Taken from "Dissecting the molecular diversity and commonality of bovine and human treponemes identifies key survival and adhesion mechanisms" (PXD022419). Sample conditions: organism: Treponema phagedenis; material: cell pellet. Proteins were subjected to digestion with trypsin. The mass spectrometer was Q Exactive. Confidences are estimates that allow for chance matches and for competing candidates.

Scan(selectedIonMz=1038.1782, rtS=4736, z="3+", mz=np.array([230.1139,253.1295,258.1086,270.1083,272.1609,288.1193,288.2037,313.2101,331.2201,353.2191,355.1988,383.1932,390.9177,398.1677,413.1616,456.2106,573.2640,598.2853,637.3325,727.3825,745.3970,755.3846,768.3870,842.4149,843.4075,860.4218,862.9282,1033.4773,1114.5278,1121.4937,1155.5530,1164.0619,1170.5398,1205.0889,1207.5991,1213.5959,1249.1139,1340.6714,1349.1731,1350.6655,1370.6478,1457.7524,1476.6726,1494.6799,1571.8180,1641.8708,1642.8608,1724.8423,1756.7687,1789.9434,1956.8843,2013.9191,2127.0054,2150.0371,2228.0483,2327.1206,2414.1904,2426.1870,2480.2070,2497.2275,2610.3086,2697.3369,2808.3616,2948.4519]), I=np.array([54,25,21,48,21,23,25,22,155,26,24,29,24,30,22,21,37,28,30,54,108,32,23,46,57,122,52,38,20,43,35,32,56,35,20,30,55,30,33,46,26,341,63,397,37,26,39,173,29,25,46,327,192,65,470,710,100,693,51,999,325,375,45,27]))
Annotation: 331.2201 y2 +RR, 745.3970 y6, 860.4218 y7 +D, 1494.6799 y12, 1756.7687 y14 +FD, 1956.8843 y16 +TV, 2013.9191 y17 +G, 2127.0054 y18 +L, 2228.0483 y19 +T, 1114.5278 y19++, 2327.1206 y20 +V, 1164.0619 y20++, 2426.1870 y21 +V, 1213.5959 y21++, 2497.2275 y22 +A, 1249.1139 y22++, 2610.3086 y23 +L, 2697.3369 y24 +S, 1349.1731 y24++, 288.1193 b3 +GET, 313.2101 y2-H2O, 727.3825 y6-H2O, 842.4149 y7-H2O, 1121.4937 y9-NH3, 1476.6726 y12-H2O, 1155.5530 y20-NH3++, 1205.0889 y21-NH3++, 2480.2070 y22-NH3, 1340.6714 y24-NH3++, 2808.3616 y25-NH3, 270.1083 b3-H2O, 398.1677 b4-H2O, 598.2853 b6-H2O, 768.3870 b8-H2O, 230.1139 internal TQ, 258.1086 internal EQ, 272.1609 internal SLA
Candidate peptides:
1) GETQSLAVVTLGTVFDEQVYDDIEGDRR (almost certain)
Modifications: none
Molecular formula: C133H210N36O50
Share of listed intensity explained: 80%
Bonds covered: 15 of 27
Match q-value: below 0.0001
Neutral mass: 3111.513 Da